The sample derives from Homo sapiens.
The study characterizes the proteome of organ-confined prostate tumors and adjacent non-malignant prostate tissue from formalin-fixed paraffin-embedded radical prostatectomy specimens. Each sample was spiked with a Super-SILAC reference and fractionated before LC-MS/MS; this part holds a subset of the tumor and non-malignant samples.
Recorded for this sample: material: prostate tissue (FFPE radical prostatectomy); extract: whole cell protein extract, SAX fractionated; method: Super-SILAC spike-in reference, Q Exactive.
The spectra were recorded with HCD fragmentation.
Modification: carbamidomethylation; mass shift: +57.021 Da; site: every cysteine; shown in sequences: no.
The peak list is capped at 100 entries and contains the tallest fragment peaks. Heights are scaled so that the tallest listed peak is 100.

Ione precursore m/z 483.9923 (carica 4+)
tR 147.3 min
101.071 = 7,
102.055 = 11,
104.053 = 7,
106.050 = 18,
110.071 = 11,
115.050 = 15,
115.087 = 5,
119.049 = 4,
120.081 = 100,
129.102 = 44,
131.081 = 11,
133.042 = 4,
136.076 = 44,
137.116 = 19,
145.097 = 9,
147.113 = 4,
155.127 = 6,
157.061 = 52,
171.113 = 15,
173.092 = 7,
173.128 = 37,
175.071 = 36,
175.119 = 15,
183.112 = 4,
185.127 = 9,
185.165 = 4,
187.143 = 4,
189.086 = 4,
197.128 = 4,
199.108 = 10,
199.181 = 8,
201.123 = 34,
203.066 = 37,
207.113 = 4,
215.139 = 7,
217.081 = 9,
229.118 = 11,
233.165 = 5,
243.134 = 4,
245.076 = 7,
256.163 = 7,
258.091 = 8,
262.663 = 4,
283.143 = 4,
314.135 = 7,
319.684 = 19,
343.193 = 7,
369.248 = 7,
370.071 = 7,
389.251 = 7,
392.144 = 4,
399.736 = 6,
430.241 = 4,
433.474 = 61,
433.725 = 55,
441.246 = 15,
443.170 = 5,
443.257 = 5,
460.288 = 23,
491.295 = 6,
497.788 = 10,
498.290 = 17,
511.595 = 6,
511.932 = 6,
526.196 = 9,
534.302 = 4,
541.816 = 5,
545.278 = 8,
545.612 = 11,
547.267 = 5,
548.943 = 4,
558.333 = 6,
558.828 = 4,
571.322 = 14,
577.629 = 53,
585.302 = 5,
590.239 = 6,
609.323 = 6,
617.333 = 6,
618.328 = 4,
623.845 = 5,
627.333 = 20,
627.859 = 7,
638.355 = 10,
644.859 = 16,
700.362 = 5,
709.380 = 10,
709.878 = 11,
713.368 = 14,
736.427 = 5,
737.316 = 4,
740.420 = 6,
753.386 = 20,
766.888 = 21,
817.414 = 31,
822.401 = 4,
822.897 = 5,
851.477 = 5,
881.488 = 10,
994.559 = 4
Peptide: SDPTDEFFLKDFSTKR
Conf.: secure, 99%
Explained intensity: 48%
Source protein: Collagen alpha-3(VI) chain (COL6A3, P12111)
Position in protein: 1685-1700
Species: Homo sapiens
Precursor neutral mass: 1931.940 Da
Residues whose order the peaks leave open: S1-D2, S13-K15
Peak identities: 102.055 = imm E | 120.081 = imm F | 175.071 = a2 | 175.119 = y1 | 203.066 = b2 | 314.135 = DPT internal | 319.684 = y5²⁺ | 389.251 = FLK internal | 392.144 = DEF internal | 430.241 = y10³⁺ | 433.474 = y14⁴⁺ | 433.725 = y14⁴⁺ M+1 | 441.246 = y7²⁺ | 491.295 = y4 | 497.788 = y8²⁺ | 511.595 = y12³⁺ | 511.932 = y12³⁺ M+1 | 545.278 = y13³⁺ | 545.612 = y13³⁺ M+1 | 571.322 = y9²⁺ | 577.629 = y14³⁺ | 638.355 = y5 | 644.859 = y10²⁺ | 700.362 = y11-H2O²⁺ | 709.380 = y11²⁺ | 709.878 = y11²⁺ M+1 | 737.316 = PTDEFF internal | 753.386 = y6 | 766.888 = y12²⁺ | 817.414 = y13²⁺ | 881.488 = y7 | 994.559 = y8